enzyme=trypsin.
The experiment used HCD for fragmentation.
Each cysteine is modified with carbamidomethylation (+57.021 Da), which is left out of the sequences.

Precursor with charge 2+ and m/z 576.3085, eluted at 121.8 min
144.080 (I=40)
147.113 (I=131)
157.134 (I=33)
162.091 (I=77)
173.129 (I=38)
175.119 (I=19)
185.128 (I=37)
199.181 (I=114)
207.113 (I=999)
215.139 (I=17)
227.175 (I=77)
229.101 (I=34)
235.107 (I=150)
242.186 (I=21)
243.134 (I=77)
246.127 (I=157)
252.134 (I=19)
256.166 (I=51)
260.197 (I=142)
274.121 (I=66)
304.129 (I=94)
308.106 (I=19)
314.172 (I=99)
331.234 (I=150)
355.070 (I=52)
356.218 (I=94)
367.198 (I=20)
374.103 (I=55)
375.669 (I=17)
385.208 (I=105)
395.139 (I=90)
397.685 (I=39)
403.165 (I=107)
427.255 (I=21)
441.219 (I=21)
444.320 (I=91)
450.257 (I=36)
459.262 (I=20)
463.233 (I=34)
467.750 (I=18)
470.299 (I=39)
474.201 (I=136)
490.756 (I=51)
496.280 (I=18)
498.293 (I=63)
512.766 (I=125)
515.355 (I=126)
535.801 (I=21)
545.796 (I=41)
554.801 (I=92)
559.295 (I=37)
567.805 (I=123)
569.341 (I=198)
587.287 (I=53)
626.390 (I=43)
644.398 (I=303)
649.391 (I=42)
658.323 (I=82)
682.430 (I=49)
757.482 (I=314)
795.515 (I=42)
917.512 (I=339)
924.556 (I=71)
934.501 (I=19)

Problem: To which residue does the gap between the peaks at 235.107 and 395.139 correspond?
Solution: The separation is 160.032, consistent with cysteine (C) with carbamidomethylation at residue mass 160.031.

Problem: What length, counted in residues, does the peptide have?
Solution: Residue count: 10.

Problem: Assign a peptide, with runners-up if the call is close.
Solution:
#1 SFCLEALALK, near certain

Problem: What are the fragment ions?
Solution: 207.113 a2, 917.512 y8, 757.482 y7, 644.398 y6, 246.127 internal-CL-28, 235.107 b2, 331.234 y3, 260.197 y2, 474.201 internal-CLEA, 147.113 y1, 515.355 y5, 403.165 internal-CLE, 385.208 internal-EALA, 314.172 internal-LEA, 444.320 y4, 395.139 b3, 243.134 internal-LE, 274.121 internal-CL, 256.166 internal-ALA, 626.390 y6-18, 185.128 internal-AL, 450.257 y8-18^2, 157.134 internal-AL-28, 242.186 y2-18, 427.255 internal-LEAL, 459.262 y8^2, 308.106 internal-FC, 215.139 internal-LE-28

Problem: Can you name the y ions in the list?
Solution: y1, y2, y3, y4, y5, y6, y7 and y8.

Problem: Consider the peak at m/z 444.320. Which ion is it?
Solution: The peak at m/z 444.320 is y4: the last 4 residues (LALK), charge 1+.

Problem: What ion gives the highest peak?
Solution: m/z 207.113 corresponds to a2, i.e. the first 2 residues (SF), charge 1+, minus CO.